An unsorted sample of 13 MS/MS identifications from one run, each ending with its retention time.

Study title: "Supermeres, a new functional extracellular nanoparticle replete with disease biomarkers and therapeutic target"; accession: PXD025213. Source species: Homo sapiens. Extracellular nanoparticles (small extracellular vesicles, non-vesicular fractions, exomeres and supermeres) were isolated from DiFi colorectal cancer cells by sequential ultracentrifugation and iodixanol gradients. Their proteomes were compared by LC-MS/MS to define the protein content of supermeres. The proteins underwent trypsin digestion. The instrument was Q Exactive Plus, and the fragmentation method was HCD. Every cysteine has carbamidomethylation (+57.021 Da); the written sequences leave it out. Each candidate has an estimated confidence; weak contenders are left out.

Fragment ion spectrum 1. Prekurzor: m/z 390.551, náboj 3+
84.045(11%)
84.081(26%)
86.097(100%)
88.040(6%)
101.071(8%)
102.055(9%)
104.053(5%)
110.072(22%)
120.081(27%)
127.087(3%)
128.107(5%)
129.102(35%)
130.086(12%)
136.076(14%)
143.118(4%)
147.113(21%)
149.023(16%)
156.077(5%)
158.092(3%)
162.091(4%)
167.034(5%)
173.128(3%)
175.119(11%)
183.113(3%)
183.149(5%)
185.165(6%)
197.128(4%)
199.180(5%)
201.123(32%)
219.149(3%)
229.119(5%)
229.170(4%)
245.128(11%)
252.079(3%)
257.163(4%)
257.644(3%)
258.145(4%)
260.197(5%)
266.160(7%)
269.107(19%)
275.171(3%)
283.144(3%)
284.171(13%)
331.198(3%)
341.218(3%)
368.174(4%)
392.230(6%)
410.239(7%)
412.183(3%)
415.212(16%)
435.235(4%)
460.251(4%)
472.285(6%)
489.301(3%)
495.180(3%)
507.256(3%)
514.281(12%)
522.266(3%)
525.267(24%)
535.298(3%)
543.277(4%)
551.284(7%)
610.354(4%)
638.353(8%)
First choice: EGKLDIVMHK, confident
Fragment ions:
84.05 → immonium E-H2O
84.08 → immonium K-NH3
86.10 → immonium L/I
88.04 → immonium D
102.06 → a1
104.05 → immonium M
110.07 → immonium H
129.10 → y1-H2O
130.09 → y1-NH3
147.11 → y1
201.12 → int LD-CO
229.12 → int LD
257.64 → y4++
266.16 → y2-H2O
269.11 → int MH
284.17 → y2
368.17 → int VMH
410.24 → b4-H2O
415.21 → y3
514.28 → y4
525.27 → b5-H2O
543.28 → b5
638.35 → b6-H2O
Elution time: 45.5 minutes

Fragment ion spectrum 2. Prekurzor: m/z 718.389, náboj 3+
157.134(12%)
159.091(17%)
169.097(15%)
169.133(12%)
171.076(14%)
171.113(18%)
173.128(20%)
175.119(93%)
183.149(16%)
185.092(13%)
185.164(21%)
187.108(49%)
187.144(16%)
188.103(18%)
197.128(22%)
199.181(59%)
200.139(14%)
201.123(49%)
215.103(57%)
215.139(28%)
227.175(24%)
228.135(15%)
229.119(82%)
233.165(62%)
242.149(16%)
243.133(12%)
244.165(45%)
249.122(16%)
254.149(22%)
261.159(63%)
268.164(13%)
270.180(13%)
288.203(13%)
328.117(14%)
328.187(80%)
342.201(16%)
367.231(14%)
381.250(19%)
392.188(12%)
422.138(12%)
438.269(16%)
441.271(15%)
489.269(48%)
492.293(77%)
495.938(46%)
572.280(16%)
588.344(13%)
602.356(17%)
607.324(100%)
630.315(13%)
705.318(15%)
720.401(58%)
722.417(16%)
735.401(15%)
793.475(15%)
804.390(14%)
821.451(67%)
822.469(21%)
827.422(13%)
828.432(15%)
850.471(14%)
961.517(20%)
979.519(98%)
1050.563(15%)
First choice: VDLLFLLDSSAGTTLDGFLR, confident
Fragment ions:
175.12 → y1
187.11 → a2
187.14 → int TL-CO
197.13 → int TL-H2O
199.18 → int LL-CO
201.12 → int DL-CO
215.10 → b2
215.14 → int TL
227.18 → int LL
229.12 → int DL
233.17 → int LF-CO
261.16 → int LF
288.20 → y2
328.19 → b3
342.20 → int DLL
441.27 → b4
489.27 → int DLLF
492.29 → y4
588.34 → b5
607.32 → y5
720.40 → y6
821.45 → y7
961.52 → y9-H2O
979.52 → y9
1050.56 → y10
Elution time: 142.5 minutes

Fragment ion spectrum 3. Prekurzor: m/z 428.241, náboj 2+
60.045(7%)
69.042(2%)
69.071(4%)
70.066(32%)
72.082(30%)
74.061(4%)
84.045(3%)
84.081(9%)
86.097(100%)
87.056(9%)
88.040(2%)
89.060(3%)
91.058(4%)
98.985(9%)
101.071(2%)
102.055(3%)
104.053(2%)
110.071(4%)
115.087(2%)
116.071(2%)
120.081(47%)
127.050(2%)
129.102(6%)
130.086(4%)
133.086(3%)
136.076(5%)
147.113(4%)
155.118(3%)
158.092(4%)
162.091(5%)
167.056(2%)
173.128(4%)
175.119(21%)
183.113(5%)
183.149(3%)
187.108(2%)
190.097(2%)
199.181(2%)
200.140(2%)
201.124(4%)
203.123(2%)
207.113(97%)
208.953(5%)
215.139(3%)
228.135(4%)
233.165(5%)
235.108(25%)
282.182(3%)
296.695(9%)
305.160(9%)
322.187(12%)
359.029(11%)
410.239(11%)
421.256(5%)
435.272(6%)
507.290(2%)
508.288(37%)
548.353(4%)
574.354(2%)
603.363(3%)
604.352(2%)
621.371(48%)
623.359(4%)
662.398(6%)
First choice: SFLSVFR, confident
Fragment ions:
60.05 → a1
72.08 → immonium V
86.10 → immonium L/I
120.08 → immonium F
158.09 → y1-NH3
173.13 → int LS-CO
175.12 → y1
183.11 → int LS-H2O
187.11 → int SV
201.12 → int LS
207.11 → a2
235.11 → b2
305.16 → y2-NH3
322.19 → y2
421.26 → y3
508.29 → y4
603.36 → y5-H2O
604.35 → y5-NH3
621.37 → y5
Elution time: 87.2 minutes

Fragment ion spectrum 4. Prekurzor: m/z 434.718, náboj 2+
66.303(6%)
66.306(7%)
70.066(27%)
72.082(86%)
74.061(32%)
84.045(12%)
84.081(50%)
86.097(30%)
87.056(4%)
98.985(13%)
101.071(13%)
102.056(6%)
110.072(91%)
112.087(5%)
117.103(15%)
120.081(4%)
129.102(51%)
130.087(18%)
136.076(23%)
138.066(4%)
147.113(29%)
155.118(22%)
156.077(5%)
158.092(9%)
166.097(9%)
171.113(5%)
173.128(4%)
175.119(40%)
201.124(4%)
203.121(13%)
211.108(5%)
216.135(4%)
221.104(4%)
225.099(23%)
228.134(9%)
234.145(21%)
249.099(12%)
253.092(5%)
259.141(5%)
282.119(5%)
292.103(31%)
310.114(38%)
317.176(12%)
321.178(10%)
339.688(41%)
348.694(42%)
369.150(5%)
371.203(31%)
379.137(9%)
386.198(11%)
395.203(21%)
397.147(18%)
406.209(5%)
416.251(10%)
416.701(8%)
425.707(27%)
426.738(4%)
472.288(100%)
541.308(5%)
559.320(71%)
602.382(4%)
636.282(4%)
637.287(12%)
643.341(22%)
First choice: GDHSPVTR, confident
Fragment ions:
70.07 → immonium P
72.08 → immonium V
74.06 → immonium T
110.07 → immonium H
112.09 → immonium R-NH3
158.09 → y1-NH3
173.13 → int VT-CO
175.12 → y1
201.12 → int VT
225.10 → int HS
228.13 → y4-NH3++
253.09 → int DH
259.14 → y2-NH3
282.12 → a3
292.10 → b3-H2O
310.11 → b3
339.69 → y6-H2O++
348.69 → y6++
369.15 → a4
379.14 → b4-H2O
397.15 → b4
406.21 → y7++
472.29 → y4
541.31 → y5-H2O
559.32 → y5
Elution time: 13.8 minutes

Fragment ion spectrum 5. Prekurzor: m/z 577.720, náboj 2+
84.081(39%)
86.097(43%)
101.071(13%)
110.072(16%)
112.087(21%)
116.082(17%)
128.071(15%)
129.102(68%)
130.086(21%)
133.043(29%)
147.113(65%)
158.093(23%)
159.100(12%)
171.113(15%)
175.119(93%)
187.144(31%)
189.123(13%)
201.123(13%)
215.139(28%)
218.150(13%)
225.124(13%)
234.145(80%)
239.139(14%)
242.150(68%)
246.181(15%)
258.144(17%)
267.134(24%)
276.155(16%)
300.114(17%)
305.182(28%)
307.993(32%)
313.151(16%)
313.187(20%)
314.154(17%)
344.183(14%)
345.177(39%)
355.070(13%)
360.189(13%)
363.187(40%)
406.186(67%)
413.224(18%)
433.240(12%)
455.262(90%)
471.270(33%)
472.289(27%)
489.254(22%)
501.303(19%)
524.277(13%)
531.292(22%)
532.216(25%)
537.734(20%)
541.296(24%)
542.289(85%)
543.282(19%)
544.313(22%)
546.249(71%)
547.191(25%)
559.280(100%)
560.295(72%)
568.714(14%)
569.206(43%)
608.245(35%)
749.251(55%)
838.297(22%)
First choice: CRDDSDCAR, confident
Fragment ions:
112.09 → immonium R-NH3
133.04 → a1
158.09 → y1-NH3
175.12 → y1
300.11 → b2-NH3
406.19 → y3
547.19 → b4
568.71 → p-H2O++
569.21 → p-NH3++
608.25 → y5
749.25 → b6
838.30 → y7
Elution time: 6.2 minutes

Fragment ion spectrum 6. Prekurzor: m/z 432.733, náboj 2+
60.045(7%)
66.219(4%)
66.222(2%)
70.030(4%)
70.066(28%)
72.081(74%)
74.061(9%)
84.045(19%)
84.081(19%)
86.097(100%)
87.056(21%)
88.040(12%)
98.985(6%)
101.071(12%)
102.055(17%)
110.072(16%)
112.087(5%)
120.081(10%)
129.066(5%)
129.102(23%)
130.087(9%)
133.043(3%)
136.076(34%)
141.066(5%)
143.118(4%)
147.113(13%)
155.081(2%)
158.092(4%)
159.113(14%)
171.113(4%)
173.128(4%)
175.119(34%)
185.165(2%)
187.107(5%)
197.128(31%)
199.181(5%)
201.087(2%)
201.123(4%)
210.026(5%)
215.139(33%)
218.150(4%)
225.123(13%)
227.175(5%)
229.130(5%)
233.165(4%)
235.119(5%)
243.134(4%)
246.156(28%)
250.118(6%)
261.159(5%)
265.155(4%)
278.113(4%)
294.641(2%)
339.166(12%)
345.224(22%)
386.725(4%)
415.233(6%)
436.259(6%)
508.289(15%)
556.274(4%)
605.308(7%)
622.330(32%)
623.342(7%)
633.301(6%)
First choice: ELNYVAR, confident
Fragment ions:
72.08 → immonium V
84.05 → immonium E-H2O
86.10 → immonium L/I
87.06 → immonium N
102.06 → a1
112.09 → immonium R-NH3
136.08 → immonium Y
143.12 → int VA-CO
158.09 → y1-NH3
171.11 → int VA
175.12 → y1
215.14 → a2
225.12 → b2-H2O
229.13 → y2-NH3
243.13 → b2
246.16 → y2
250.12 → int NY-CO
278.11 → int NY
339.17 → b3-H2O
345.22 → y3
508.29 → y4
605.31 → y5-NH3
622.33 → y5
Elution time: 37.7 minutes

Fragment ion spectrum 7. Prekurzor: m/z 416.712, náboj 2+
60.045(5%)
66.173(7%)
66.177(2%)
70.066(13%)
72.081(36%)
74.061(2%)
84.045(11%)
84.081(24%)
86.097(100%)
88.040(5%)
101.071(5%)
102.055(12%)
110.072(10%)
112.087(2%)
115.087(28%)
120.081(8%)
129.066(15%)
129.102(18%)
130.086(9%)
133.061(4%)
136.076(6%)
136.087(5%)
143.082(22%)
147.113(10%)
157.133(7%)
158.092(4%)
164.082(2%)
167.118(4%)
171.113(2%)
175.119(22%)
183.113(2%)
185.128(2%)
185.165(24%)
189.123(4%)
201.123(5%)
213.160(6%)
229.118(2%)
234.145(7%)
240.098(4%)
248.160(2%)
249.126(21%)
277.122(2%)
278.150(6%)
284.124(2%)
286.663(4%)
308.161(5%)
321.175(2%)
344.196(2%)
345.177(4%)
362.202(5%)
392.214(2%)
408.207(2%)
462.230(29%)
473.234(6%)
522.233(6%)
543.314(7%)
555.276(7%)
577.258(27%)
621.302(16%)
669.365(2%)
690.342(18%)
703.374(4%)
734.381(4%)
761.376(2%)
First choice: AALDGTER, confident
Fragment ions:
74.06 → immonium T
84.05 → immonium E-H2O
86.10 → immonium L/I
88.04 → immonium D
102.06 → immonium E
112.09 → immonium R-NH3
115.09 → a2
143.08 → b2
158.09 → y1-NH3
175.12 → y1
462.23 → y4
577.26 → y5
690.34 → y6
761.38 → y7
Likely interfering peptide: VIVCNTK [z=2] - y1 147.11, b2 213.16, y2 248.16, y3 362.20, y4 522.23, y5 621.30, y6 734.38
Elution time: 22.4 minutes

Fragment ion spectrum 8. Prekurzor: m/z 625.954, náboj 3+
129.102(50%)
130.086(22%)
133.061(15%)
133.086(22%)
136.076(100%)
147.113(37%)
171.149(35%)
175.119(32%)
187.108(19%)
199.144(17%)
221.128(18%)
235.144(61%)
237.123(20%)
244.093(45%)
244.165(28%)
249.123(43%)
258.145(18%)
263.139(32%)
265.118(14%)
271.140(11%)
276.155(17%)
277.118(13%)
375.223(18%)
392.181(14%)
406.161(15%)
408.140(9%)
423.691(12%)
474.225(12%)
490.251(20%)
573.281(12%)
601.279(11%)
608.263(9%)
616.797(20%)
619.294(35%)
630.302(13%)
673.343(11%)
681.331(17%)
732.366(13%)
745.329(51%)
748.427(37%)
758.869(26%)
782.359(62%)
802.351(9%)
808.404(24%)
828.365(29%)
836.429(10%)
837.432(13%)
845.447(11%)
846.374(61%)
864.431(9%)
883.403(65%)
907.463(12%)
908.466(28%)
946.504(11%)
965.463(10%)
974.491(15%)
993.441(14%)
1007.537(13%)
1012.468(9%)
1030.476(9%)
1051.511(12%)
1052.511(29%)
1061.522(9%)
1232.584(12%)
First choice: RPM(ox)ATGDTFTYEDVEK, confident
Fragment ions:
129.10 → y1-H2O
130.09 → y1-NH3
136.08 → immonium Y
147.11 → y1
221.13 → int TF-CO
237.12 → int TY-CO
249.12 → int TF
258.15 → y2-H2O
265.12 → int TY
276.16 → y2
375.22 → y3
408.14 → int YED
423.69 → b8++
490.25 → y4
573.28 → b5
601.28 → y5-H2O
619.29 → y5
630.30 → b6
681.33 → b7-CH4SO
745.33 → b7
782.36 → y6
828.37 → b8-H2O
846.37 → b8
883.40 → y7
993.44 → b9
1012.47 → y8-H2O
1030.48 → y8
Elution time: 54.0 minutes

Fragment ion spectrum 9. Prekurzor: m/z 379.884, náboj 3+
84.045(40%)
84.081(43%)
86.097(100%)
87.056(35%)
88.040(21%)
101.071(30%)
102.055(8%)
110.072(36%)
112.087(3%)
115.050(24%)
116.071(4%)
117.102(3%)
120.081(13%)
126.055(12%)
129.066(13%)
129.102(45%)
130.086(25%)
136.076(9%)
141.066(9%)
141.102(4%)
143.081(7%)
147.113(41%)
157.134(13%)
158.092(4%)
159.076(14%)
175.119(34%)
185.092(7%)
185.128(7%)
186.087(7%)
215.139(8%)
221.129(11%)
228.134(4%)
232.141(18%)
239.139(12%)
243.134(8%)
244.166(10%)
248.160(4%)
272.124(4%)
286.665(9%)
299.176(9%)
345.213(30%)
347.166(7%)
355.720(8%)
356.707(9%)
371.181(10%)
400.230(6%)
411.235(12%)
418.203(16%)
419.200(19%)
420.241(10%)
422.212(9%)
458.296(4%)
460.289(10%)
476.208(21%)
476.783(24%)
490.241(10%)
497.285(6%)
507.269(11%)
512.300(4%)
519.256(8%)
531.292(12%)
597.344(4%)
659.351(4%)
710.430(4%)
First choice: GGALELHGQKK, confident
Fragment ions:
84.05 → immonium E-H2O
84.08 → immonium K-NH3
86.10 → immonium L/I
87.06 → a2
101.07 → immonium Q
102.06 → immonium E
110.07 → immonium H
115.05 → b2
129.10 → y1-H2O
130.09 → y1-NH3
147.11 → y1
158.09 → a3
186.09 → b3
355.72 → y6++
411.24 → y7-H2O++
420.24 → y7++
460.29 → y4
476.78 → y8++
512.30 → y9++
597.34 → y5
710.43 → y6
Elution time: 24.6 minutes

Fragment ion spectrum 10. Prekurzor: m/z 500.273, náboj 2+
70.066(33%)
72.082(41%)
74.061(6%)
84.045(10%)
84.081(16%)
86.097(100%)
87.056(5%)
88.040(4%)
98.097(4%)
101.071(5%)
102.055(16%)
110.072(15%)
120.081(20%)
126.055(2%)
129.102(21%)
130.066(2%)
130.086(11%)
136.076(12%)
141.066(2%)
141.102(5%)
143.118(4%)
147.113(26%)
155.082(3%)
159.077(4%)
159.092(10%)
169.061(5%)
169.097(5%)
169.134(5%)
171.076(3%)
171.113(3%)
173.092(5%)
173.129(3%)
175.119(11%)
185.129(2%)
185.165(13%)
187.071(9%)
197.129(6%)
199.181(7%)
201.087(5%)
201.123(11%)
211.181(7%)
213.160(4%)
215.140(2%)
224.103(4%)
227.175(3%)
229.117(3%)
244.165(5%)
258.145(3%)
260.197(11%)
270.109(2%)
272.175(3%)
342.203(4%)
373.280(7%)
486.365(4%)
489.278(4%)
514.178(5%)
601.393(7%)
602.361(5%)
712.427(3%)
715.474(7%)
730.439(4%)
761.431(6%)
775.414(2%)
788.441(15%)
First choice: (pyro)-QSAEDILLK, confident
Fragment ions:
84.05 → a1
84.08 → immonium K-NH3
86.10 → immonium L/I
88.04 → immonium D
101.07 → immonium Q
102.06 → immonium E
129.10 → y1-H2O
130.09 → y1-NH3
147.11 → y1
171.08 → a2
260.20 → y2
270.11 → b3
342.20 → int DIL
373.28 → y3
486.37 → y4
514.18 → b5
601.39 → y5
712.43 → y6-H2O
730.44 → y6
Elution time: 75.6 minutes

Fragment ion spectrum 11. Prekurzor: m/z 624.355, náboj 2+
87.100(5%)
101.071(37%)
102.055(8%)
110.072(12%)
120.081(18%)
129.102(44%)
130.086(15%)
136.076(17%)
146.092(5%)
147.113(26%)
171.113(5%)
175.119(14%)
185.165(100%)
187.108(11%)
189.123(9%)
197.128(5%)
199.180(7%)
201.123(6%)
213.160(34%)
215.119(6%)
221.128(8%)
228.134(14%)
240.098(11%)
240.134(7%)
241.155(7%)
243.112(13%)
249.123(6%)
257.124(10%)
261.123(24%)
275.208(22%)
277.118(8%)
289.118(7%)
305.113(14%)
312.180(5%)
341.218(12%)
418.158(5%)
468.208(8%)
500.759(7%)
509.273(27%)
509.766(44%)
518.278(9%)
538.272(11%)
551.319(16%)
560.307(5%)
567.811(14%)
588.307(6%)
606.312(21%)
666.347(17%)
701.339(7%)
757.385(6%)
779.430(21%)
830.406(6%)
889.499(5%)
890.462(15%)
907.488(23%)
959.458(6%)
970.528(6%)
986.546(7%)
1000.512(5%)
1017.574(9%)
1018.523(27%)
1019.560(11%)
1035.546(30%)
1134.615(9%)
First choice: IVQQLDFEKK, confident
Fragment ions:
101.07 → immonium Q
102.06 → immonium E
120.08 → immonium F
129.10 → y1-H2O
130.09 → y1-NH3
147.11 → y1
185.17 → a2
213.16 → b2
228.13 → int VQ
249.12 → int FE-CO
257.12 → int QQ
275.21 → y2
277.12 → int FE
341.22 → b3
509.27 → y8-H2O++
509.77 → y8-NH3++
518.28 → y8++
551.32 → y4
567.81 → y9++
666.35 → y5
779.43 → y6
890.46 → y7-NH3
907.49 → y7
1018.52 → y8-NH3
1035.55 → y8
1134.62 → y9
Elution time: 52.1 minutes

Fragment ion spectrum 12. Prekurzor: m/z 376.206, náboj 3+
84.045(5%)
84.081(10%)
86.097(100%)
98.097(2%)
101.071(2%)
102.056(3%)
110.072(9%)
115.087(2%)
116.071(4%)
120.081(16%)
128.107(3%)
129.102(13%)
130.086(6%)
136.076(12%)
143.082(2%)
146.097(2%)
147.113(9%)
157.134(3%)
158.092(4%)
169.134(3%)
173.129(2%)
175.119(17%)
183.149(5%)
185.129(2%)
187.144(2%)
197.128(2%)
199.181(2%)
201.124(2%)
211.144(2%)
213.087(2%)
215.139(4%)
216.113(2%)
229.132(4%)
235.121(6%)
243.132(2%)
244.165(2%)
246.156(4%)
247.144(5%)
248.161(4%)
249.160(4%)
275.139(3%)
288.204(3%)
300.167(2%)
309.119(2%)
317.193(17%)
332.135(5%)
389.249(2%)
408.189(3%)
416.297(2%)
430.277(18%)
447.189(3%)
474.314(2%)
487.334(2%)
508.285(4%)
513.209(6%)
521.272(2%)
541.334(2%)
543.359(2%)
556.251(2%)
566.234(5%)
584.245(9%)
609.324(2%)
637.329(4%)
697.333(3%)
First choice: HPDYAILAAR, confident
Fragment ions:
86.10 → immonium L/I
110.07 → immonium H
115.09 → int AA-CO
136.08 → immonium Y
143.08 → int AA
157.13 → int AI-CO
158.09 → y1-NH3
175.12 → y1
185.13 → int AI
213.09 → int PD
229.13 → y2-NH3
235.12 → b2
246.16 → y2
300.17 → y3-NH3
317.19 → y3
332.14 → b3-H2O
430.28 → y4
447.19 → int PDYA
513.21 → b4
543.36 → y5
556.25 → a5
566.23 → b5-H2O
584.25 → b5
697.33 → b6
Elution time: 55.2 minutes

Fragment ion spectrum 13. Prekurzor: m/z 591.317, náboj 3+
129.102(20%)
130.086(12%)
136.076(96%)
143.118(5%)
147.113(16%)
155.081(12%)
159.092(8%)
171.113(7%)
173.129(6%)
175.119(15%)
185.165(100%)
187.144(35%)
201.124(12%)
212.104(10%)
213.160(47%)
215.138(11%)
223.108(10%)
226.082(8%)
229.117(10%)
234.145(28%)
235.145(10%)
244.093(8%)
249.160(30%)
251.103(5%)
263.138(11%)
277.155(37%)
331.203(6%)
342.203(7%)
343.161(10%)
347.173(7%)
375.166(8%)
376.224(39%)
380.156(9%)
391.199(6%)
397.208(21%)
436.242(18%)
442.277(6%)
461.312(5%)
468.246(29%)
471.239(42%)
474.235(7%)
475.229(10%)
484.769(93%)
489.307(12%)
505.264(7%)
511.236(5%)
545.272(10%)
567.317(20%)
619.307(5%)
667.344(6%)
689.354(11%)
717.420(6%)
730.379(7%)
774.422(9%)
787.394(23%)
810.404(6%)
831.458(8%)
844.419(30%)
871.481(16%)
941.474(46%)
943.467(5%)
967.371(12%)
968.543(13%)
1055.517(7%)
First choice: LVYLVENPGGYVAYSK, confident
Fragment ions:
129.10 → y1-H2O
130.09 → y1-NH3
136.08 → immonium Y
143.12 → int VA-CO
147.11 → y1
155.08 → int PG
171.11 → int VA
185.17 → a2
201.12 → int VE-CO
212.10 → int NP
213.16 → b2
223.11 → int YS-CO
226.08 → int EN-H2O
229.12 → int VE
234.15 → y2
235.15 → int VY-CO
244.09 → int EN
249.16 → int YL-CO
251.10 → int YS
263.14 → int VY
277.16 → int YL
342.20 → int LVE
343.16 → int VEN
375.17 → int PGGY
376.22 → b3
391.20 → int GYVA
397.21 → y3
461.31 → a4
468.25 → y4
471.24 → y9++
474.24 → int PGGYV
489.31 → b4
505.26 → int YLVE
545.27 → int PGGYVA
567.32 → y5
717.42 → b6
730.38 → y6
787.39 → y7
831.46 → b7
844.42 → y8
941.47 → y9
1055.52 → y10
Elution time: 80.0 minutes